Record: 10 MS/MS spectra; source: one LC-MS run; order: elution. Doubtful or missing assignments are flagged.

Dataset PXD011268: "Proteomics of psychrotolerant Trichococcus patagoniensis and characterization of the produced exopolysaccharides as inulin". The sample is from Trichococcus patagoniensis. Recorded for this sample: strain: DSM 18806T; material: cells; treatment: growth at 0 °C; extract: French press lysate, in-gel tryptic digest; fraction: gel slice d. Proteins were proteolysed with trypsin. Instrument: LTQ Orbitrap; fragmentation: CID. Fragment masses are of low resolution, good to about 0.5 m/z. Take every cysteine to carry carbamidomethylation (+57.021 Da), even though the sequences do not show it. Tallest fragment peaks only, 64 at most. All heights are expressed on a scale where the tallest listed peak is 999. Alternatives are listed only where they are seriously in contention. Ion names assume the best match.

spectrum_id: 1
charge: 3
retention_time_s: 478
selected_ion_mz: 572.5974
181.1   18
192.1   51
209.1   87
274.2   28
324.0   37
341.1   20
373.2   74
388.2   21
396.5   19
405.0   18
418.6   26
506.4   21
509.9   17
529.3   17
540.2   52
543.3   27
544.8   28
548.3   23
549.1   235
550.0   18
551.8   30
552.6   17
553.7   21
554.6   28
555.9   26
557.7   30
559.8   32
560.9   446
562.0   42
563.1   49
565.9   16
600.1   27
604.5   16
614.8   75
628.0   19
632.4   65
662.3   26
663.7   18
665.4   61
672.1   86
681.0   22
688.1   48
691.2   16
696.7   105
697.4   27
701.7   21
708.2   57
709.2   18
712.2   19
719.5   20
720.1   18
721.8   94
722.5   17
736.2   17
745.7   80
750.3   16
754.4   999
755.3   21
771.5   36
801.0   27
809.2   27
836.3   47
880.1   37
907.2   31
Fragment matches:
ion	m/z
y2 +VR	274.2
y3 +V	373.2
y6 +M[Dioxidation]GD	708.2
y7 +K	836.3
y7++	418.6
y8 +A	907.2
y11++ +NNQ	632.4
y12++ +E	696.7
y13++ +D	754.4
b2 +AH	209.1
b3 +D	324.0
b7	809.2
b8 +A	880.1
b11++ +KM[Dioxidation]G	614.8
b12++ +D	672.1
b13++ +V	721.8
b5-H2O or y14+++	549.1
y13-NH3++ or y13-H2O++	745.7
y6 iso1	709.2
Proposed sequence: AHDENNQAKM[Dioxidation]GDVVR (probable)

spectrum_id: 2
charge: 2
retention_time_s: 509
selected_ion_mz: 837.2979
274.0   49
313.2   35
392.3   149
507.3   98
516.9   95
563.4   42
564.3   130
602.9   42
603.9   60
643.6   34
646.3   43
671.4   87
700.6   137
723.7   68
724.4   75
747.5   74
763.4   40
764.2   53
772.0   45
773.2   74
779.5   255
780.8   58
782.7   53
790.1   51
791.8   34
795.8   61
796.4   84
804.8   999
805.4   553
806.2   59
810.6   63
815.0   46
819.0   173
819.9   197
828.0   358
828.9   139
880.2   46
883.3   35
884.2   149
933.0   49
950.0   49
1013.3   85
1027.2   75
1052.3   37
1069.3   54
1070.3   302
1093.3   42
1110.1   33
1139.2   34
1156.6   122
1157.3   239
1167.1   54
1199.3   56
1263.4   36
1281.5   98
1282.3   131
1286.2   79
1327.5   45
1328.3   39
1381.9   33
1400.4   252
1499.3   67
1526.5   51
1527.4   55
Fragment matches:
ion	m/z
y3 +GCR	392.3
y5 +GN[Deamidated]	564.3
y6 +C	724.4
y7 +C	884.2
y8 +E	1013.3
y9 +G	1070.3
y10 +S	1157.3
y11 +E	1286.2
y11++	643.6
y12 +N	1400.4
y12++	700.6
y13++ +C	780.8
b2 +LC	274.0
b4 +NE	516.9
b7 +SGE	790.1
b11	1282.3
b13 +GC	1499.3
y9-H2O	1052.3
b7-NH3	773.2
b9-NH3	1093.3
y4 or y8++	507.3
p-H2O++	828.0
Proposed sequence: LCNESGECCGN[Deamidated]GCR (confident)

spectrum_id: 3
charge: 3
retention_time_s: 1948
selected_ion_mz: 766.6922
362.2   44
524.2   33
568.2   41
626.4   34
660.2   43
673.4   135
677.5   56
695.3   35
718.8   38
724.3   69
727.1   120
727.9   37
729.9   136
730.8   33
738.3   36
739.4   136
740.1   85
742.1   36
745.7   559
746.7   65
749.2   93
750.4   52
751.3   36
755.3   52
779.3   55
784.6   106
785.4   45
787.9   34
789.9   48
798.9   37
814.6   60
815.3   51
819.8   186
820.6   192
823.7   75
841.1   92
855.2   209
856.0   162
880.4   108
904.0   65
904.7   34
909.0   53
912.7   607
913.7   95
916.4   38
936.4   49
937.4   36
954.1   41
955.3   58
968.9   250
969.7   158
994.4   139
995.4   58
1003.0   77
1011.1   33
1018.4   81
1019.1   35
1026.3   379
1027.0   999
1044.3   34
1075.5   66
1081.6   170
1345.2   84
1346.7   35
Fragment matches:
ion	m/z
y12++	677.5
y13++ +V	727.1
y14++ +D	784.6
y15++ +A	819.8
y16++ +A	855.2
y17++ +N	912.7
y18++ +L	968.9
y19++ +D	1026.3
b3 +M[Oxidation]VD	362.2
b6 +LNA	660.2
Proposed sequence: M[Oxidation]VDLNAADVEAAMRM[Dioxidation]VEGTAR (possible); or M[Oxidation]VDLNAADVEAAM[Dioxidation]RMVEGTAR (unlikely)

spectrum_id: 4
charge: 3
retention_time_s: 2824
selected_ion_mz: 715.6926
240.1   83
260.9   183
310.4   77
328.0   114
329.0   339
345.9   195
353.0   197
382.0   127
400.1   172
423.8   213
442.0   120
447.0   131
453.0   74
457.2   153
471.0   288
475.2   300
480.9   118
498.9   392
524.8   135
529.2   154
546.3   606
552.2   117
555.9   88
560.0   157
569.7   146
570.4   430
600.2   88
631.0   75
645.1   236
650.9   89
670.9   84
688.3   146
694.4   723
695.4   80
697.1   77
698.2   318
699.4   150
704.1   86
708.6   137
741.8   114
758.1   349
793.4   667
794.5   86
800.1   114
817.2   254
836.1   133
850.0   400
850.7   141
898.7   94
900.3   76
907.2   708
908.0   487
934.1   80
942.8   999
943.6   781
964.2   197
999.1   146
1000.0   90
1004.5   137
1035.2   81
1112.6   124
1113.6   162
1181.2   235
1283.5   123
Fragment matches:
ion	m/z
y3 +QAK	345.9
y4 +E	475.2
y5 +A	546.3
y6 +V	645.1
y8 +TA	817.2
y10 +AF	1035.2
y14++	708.6
y15++ +V	758.1
y16++ +A	793.4
y17++ +L	850.0
y18++ +D	907.2
y19++ +A	942.8
b2 +M[Oxidation]L	260.9
b4 +AD	447.0
b5 +L	560.0
b6 +A	631.0
b11++	555.9
b12 +A	1181.2
b17++	836.1
b18++ +E	900.3
y3-H2O	328.0
y3-NH3	329.0
b15-H2O++	741.8
b16++ or y8-NH3	800.1
y9 or b19++	964.2
Proposed sequence: M[Oxidation]LADLAVTDAAAFTAVAEQAK + a sodium ion in place of a proton (+21.982 Da) (site open) (probable)

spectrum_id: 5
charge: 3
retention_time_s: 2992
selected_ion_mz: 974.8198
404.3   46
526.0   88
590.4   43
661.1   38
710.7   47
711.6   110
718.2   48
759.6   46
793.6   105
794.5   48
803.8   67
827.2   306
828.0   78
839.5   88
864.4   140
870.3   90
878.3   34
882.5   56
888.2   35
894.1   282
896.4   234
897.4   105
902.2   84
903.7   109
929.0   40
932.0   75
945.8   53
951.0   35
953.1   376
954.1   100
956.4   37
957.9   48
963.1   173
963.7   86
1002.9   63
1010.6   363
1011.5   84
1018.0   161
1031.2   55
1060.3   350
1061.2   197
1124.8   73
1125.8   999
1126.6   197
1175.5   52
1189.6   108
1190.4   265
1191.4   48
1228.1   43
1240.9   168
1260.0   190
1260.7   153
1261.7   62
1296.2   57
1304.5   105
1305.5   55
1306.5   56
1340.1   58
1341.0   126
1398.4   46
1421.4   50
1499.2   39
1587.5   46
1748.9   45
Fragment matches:
ion	m/z
y4	404.3
y9++	526.0
y13++	710.7
y15++ +AD	803.8
y16++ +A	839.5
y17++ +N	896.4
y18++ +L	953.1
y19++ +D	1010.6
y20++ +V	1060.3
y21++ +M	1125.8
y22++ +K	1189.6
y22+++	793.6
y23+++ +T	827.2
y24+++ +E	870.3
y25++ +A	1340.1
y25+++	894.1
b23++	1260.0
y11-NH3	1175.5
y14-H2O++	759.6
y24++ or y12-NH3	1304.5
Proposed sequence: EIAETKMVDLNAADVEAAMRMVEGTAR via the M+1 peak (confident)

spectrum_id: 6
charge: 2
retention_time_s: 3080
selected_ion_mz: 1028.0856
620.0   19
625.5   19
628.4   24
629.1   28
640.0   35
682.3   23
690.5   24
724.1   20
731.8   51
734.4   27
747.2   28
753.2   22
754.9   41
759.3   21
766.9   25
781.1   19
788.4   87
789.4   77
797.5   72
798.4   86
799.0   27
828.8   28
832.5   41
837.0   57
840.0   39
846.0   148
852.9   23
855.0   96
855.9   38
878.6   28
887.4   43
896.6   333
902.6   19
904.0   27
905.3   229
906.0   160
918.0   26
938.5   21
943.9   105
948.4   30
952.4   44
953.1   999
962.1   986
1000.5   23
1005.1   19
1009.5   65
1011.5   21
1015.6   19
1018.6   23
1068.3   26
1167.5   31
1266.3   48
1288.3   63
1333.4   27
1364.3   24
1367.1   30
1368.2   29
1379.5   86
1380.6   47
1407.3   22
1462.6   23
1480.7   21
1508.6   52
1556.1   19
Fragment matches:
ion	m/z
y7	788.4
y8 +V	887.4
b10	1068.3
b11 +V	1167.5
b13 +VI	1379.5
b14 +E	1508.6
b15++ +S	798.4
b16++ +I	855.0
b17++ +T	905.3
b18++ +I	962.1
b16-H2O++	846.0
a14	1480.7
b9 or b18-H2O++	953.1
b13 iso1	1380.6
Proposed sequence: KGAQDKPVEDVVIESITIL via the M+1 peak (confident)

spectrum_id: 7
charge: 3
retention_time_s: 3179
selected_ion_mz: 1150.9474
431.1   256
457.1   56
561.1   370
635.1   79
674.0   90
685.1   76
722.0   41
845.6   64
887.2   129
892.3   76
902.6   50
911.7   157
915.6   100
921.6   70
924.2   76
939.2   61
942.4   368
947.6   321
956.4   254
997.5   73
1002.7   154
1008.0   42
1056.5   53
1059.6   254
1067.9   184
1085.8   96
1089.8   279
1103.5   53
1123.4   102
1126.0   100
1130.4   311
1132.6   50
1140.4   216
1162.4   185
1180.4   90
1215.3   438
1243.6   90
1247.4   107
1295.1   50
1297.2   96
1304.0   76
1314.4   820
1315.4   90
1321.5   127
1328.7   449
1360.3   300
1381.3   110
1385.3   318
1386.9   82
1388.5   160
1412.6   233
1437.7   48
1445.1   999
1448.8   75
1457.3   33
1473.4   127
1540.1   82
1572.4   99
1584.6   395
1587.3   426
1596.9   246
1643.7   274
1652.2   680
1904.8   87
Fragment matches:
ion	m/z
y5	561.1
y6 +L	674.0
y9 +AAV	915.6
y11 +QS	1130.4
y12 +L	1243.6
y13 +A	1314.4
y14 +A	1385.3
y17 +GAA	1584.6
y19++ +ST	887.2
y26++	1247.4
y28++ +LL	1360.3
y31++ +ETK	1540.1
y32++ +D	1596.9
b8	956.4
b19++	997.5
b28++	1388.5
b29++ +L	1445.1
b30++ +G	1473.4
b33++ +DEI	1652.2
b8-NH3	939.2
b17-H2O++	924.2
b18-H2O	1904.8
b32-NH3++ or b32-H2O++	1587.3
b33-NH3++ or b33-H2O++	1643.7
y13 iso1	1315.4
Proposed sequence: QQDETKLLPIGYFGSSTGAAAALQSAAVLGDEIK via the M+1 peak (confident)

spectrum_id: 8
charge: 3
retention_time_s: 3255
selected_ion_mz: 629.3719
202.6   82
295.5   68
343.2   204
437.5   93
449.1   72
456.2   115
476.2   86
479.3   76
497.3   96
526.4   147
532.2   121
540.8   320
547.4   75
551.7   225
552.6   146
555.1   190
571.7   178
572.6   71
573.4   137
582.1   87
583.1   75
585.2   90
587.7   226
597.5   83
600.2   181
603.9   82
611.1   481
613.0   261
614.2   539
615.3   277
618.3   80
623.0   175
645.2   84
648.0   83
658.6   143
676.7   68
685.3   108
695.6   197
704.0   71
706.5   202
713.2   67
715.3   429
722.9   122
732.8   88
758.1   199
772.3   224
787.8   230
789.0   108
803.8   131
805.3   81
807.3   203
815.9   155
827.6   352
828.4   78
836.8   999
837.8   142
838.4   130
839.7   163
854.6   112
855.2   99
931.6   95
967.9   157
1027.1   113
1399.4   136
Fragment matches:
ion	m/z
y3 +APR	343.2
y5 +DI	571.7
y6 +S	658.6
y14++	787.8
y15++ +V	836.8
b8	839.7
b9 +K	967.9
b10++ +L	540.8
b11++ +F	614.2
b14++ +SDI	772.3
b3-NH3	295.5
b10-H2O++	532.2
y5 iso1	572.6
Proposed sequence: IVVQSALQKLFSDIAPR via the M+1 peak (confident)

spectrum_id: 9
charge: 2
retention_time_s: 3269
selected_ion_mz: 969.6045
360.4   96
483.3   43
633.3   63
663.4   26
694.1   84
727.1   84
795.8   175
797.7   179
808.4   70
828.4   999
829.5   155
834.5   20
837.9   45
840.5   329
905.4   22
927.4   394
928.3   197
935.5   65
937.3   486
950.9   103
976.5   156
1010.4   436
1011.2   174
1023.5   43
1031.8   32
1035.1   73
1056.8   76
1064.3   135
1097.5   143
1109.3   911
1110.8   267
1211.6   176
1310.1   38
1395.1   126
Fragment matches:
ion	m/z
y8	828.4
y9 +V	927.4
y11 +GL	1097.5
y14 +AIL	1395.1
b7	727.1
b8 +L	840.5
b10 +GL	1010.4
y10-NH3	1023.5
y8 iso1	829.5
y9 iso1	928.3
Proposed sequence: STLLKAILGLVPPTTGSIR via the M+1 peak (probable)

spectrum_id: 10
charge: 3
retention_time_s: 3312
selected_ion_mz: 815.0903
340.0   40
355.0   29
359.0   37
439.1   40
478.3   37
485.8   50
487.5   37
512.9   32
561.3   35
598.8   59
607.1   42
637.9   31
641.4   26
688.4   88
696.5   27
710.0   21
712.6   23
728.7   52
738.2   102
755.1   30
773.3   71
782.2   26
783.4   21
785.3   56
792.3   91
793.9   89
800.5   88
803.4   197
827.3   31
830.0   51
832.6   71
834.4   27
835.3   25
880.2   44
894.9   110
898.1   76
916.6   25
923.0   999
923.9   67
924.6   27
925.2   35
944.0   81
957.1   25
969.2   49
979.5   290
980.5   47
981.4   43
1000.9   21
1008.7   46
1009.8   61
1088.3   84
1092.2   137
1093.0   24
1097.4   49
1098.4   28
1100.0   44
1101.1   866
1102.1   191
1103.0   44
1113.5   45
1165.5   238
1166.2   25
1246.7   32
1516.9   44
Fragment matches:
ion	m/z
y9	1097.4
y11++ +YD	688.4
y12++ +V	738.2
y13++ +A	773.3
y15++ +EL	894.9
y16++ +G	923.0
y17++ +L	979.5
y19++ +DQ	1101.1
y20++ +E	1165.5
b4	485.8
b8	898.1
b9 +A	969.2
y9 iso1	1098.4
Proposed sequence: IEDQLGELAVYDGLKS[Formyl]FYNLK (probable)